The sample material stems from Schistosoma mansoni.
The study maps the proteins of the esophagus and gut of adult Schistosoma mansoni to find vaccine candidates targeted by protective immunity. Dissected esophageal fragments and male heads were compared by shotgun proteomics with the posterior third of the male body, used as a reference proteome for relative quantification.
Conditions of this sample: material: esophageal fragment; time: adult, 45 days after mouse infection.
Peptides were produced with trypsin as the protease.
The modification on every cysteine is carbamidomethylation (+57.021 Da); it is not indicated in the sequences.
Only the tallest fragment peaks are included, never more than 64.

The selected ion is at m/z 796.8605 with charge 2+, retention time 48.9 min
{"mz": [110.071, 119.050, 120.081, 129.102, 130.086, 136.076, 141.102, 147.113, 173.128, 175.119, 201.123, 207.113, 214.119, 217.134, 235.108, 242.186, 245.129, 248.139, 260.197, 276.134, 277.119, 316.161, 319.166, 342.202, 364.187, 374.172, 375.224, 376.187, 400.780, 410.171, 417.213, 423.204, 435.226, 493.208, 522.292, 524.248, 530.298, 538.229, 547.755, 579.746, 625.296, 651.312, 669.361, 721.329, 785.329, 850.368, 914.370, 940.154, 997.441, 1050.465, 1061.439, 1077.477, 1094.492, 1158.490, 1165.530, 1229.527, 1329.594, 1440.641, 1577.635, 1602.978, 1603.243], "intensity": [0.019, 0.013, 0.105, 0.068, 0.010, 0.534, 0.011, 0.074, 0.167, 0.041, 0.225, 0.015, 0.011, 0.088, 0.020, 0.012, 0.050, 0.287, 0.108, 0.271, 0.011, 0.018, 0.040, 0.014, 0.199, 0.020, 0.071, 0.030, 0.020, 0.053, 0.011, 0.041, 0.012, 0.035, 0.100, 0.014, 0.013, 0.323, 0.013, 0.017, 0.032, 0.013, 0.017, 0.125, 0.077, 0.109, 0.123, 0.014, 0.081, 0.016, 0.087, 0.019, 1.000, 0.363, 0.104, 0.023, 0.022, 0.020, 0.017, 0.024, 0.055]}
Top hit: SLYAPFECTTTM[Oxidation]R (prob. 99%)
Modified residues: oxidation on M12
Theoretical neutral mass: 1591.7011 Da
Error: +3.4 ppm
Share of listed intensity explained: 64%
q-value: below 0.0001
Residues whose order the peaks leave open: S1-L2, T11-M12
Peaks accounted for: Imm-F 120.081; Imm-Y 136.076; a2 173.128; y1 175.119; b2 201.123; b3 364.187; int(PFE) 374.172; b4-H2O 417.213; y3 423.204; b4 435.226; y4 524.248; y9^2 579.746; y5 625.296; y6-CH4SO 721.329; y6 785.329; y7-CH4SO 850.368; y7 914.370; y8-CH4SO 997.441; y8 1061.439; y9-CH4SO 1094.492; y9 1158.490; y10-CH4SO 1165.530; y10 1229.527